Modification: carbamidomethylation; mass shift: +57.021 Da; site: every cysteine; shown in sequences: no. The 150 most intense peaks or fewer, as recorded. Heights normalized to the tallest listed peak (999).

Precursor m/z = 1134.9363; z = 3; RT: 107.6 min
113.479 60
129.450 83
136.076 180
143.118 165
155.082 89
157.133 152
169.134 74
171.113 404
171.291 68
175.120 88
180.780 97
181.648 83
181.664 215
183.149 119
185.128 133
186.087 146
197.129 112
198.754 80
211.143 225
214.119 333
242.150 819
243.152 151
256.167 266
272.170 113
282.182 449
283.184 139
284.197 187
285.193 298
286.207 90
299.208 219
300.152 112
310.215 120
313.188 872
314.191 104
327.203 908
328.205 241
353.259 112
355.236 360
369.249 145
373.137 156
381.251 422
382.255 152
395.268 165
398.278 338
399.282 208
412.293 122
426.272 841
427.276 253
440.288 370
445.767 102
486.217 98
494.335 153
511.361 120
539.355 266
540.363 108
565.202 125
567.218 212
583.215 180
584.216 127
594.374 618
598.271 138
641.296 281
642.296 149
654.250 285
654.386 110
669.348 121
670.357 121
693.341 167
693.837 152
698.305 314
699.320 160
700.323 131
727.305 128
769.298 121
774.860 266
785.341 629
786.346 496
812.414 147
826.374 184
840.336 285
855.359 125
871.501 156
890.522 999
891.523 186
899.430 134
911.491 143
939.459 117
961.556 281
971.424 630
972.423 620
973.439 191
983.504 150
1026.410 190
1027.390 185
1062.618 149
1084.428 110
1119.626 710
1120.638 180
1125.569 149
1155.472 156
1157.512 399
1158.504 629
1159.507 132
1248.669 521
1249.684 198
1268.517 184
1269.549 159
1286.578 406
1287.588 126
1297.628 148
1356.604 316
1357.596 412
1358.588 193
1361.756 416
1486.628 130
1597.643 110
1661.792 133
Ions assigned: y1 +R 175.120; y2 +P 272.170; y5 +PPK 594.374; y8 +PAQ 890.522; y8(2+) 445.767; y9 +A 961.556; y10 +T 1062.618; y11 +G 1119.626; y12 +E 1248.669; y13 +L 1361.756; y17(2+) 871.501; b2 +GP 155.082; b14 1286.578; b17 +VYL 1661.792; y3-H2O 382.255; b14-NH3 1269.549; internal PLA 282.182; internal LAV 284.197; internal PLAV 381.251; internal LPLA 395.268; internal PLAVL 494.335; imm Y 136.076; internal PLA iso1 283.184; y8 iso1 891.523; y11 iso1 1120.638; y12 iso1 1249.684; b14 iso1 1287.588
Peptide candidates:
- GPVTGEQGTGTTAEVYLPLAVLEGTAPAQPPKPR | fairly high
PTMs: none | Monoisotopic mass: 3401.7831 Da | Matched intensity: 26% | Backbone bonds with an ion: 12 of 33 | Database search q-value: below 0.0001 | Protein match: histidine kinase (Rv3365c, Q93IG6) | Residues: 614-647 | Taxon: Mycobacterium tuberculosis | Neutral mass: 3401.787 Da | Stretches of unproven order: G1-P2, V3-E14, V15-L17, P18-V21, P27-Q29, P30-K32
Probable second peptide in the scan: VAAALLDQEAQWWSGHDDAAL (2+, m/z 1134.04): b2 171.113; b3 242.150; b4 313.188; b5 426.272; b6 539.355; b7 654.386; y8 785.341; y9 971.424; y12 1356.604

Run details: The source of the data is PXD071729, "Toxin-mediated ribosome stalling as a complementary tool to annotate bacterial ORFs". The analysed material came from Mycobacterium tuberculosis H37Rv. The proteins were cleaved with trypsin. The instrument in this experiment was Orbitrap Eclipse.